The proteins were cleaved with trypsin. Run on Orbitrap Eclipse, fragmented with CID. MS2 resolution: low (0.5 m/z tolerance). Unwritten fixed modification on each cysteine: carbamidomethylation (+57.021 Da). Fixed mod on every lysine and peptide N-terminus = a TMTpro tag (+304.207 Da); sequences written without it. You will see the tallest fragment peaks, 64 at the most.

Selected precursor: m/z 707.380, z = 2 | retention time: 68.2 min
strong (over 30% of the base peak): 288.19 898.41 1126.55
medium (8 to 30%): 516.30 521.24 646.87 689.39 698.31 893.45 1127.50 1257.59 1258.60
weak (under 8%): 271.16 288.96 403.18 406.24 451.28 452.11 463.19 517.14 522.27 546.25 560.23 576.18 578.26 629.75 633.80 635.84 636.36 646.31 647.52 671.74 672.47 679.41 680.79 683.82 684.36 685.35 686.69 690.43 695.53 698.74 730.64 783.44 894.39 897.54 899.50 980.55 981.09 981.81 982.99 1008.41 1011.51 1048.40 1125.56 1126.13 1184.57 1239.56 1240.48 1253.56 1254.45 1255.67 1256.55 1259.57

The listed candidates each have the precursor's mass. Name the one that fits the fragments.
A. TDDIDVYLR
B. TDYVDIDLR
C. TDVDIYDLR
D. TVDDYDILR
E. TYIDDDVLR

B (TDYVDIDLR).

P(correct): 0.99
Assignments:
y2: 288.19
y3: 403.18
b1: 406.24
y4: 516.30
y4 M+1: 517.14
b2: 521.24
b2 M+1: 522.27
b3: 684.36
p-H2O 2+: 698.31
b4: 783.44
y7: 893.45
y7 M+1: 894.39
b5: 898.41
b5 M+1: 899.50
y8: 1008.41
b6: 1011.51
b7: 1126.55
b7 M+1: 1127.50
b8: 1239.56
b8 M+1: 1240.48